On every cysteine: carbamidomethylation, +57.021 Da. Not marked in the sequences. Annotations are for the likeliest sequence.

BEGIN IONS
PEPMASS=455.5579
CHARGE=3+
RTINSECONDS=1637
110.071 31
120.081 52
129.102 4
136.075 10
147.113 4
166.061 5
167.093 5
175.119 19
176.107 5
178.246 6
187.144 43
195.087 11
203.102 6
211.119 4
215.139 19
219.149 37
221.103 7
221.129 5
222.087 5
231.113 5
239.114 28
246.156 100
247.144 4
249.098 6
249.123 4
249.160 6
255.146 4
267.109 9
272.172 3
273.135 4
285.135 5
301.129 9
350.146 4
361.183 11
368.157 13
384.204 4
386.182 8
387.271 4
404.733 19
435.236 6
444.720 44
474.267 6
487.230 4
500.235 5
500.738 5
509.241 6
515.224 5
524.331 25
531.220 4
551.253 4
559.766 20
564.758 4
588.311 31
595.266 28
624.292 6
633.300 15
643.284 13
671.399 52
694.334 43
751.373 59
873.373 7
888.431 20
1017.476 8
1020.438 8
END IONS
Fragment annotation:
* 175.119 = y1
* 246.156 = y2
* 361.183 = y3
* 474.267 = y4
* 588.311 = y5
* 751.373 = y6
* 888.431 = y7
* 444.720 = y7++
* 1017.476 = y8
* 509.241 = y8++
* 559.766 = y9++
* 633.300 = y10++
* 247.144 = b2
* 500.235 = y8-H2O++
* 624.292 = y10-H2O++
* 551.253 = b9-H2O++
* 219.149 = a2
* 221.129 = internal FT-CO
* 231.113 = internal FT-H2O
* 239.114 = internal EH-CO
* 249.098 = internal EH-H2O
* 249.123 = internal FT
* 267.109 = internal EH
* 273.135 = internal HY-CO
* 301.129 = internal HY
* 350.146 = internal TEH-H2O
* 368.157 = internal TEH
* 515.224 = internal FTEH
* 531.220 = internal TEHY
* 110.071 = imm(H)
* 120.081 = imm(F)
* 136.075 = imm(Y)
* 500.738 = y8-H2O++ iso1
Sequence: VFTEHYNIDAR
How sure: almost certain, 99%
Next best: -
Mods: none | Calculated monoisotopic mass: 1363.6521 Da | Precursor mass error: -0.1 ppm | Explained intensity: 62% | Bonds covered: 10 of 10 | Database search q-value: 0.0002 | Neutral mass: 1363.652 Da | Residues the ladder does not order: none

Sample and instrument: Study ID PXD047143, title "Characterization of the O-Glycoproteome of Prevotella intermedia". Organism(s): Prevotella intermedia ATCC 25611 = DSM 20706. Sample details: strain: ATCC 25611. Digestion was done with trypsin. These are HCD spectra acquired on Orbitrap Fusion Lumos.